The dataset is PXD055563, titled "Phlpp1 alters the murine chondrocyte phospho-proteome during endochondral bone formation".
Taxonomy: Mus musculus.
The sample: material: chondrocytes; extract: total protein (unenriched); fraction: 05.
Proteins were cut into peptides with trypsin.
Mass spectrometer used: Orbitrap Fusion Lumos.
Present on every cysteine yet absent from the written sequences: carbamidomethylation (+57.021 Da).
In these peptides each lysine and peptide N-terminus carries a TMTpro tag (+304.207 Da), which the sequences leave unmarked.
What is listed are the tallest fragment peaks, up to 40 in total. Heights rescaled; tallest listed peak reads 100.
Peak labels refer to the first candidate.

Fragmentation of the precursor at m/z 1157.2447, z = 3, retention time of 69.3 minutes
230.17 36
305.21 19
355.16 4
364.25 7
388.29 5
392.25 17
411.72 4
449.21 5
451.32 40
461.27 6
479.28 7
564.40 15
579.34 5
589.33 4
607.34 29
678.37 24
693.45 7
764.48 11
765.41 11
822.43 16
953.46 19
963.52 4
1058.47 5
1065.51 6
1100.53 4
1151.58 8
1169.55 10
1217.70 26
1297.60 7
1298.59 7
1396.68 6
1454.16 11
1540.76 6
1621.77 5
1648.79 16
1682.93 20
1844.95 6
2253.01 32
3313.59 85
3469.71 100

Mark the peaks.
mz,ion
451.32,y1
564.40,y2
693.45,y3
764.48,y4
1217.70,y8
1682.93,y12
1396.68,y23^2
392.25,b1
479.28,b2
607.34,b3
678.37,b4
765.41,b5
822.43,b6
953.46,b7
1169.55,b9
1297.60,b10
2253.01,b19
461.27,b2-H2O
589.33,b3-H2O
364.25,a1
579.34,a3
3469.71,p
355.16,int. PEQ
305.21,tag ion

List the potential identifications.
SSQASGMSEQASATCPPRDPEQVAELK
Reliability: 0.99

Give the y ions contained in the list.
y1, y2, y3, y4, y8, y12 and y23.

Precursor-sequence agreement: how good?
The m/z should be 1157.2443 in theory, so the error is +0.4 ppm.